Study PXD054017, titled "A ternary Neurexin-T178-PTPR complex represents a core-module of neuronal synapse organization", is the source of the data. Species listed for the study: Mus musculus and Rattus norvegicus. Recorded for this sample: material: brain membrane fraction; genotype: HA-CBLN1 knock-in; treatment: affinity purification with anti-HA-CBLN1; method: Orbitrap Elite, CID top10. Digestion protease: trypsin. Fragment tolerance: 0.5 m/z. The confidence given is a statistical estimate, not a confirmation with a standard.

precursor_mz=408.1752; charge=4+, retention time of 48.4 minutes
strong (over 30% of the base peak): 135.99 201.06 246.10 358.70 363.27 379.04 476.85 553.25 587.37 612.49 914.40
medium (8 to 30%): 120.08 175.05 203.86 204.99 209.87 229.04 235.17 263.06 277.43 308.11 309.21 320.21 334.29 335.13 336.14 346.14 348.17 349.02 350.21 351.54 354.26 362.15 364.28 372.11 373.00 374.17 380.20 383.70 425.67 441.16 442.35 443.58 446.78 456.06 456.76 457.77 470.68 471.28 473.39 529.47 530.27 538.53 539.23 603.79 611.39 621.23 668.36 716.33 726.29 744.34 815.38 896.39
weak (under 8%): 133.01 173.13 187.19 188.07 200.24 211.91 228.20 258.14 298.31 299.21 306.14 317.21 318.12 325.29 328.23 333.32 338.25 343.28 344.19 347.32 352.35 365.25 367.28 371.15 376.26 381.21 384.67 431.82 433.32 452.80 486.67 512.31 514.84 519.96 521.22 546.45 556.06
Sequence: SLTSEDSAVYFC[Carbamidomethyl]AR plus an aluminium ion in place of three protons (+23.958 Da), site not determined
How sure: highly likely, 90%
Matched peaks:
175.05,y(1)
246.10,y(2)
553.25,y(4)
716.33,y(5)
358.70,y(5)++
815.38,y(6)
621.23,y(10)++
201.06,b(2)
744.34,b(7)
914.40,b(9)
457.77,b(9)++
539.23,b(10)++
371.15,b(4)-H2O
726.29,b(7)-H2O
896.39,b(9)-H2O
603.79,b(11)-H2O++
173.13,a(2)
612.49,b(11)++ or y(10)-H2O++
120.08,F immonium
135.99,Y immonium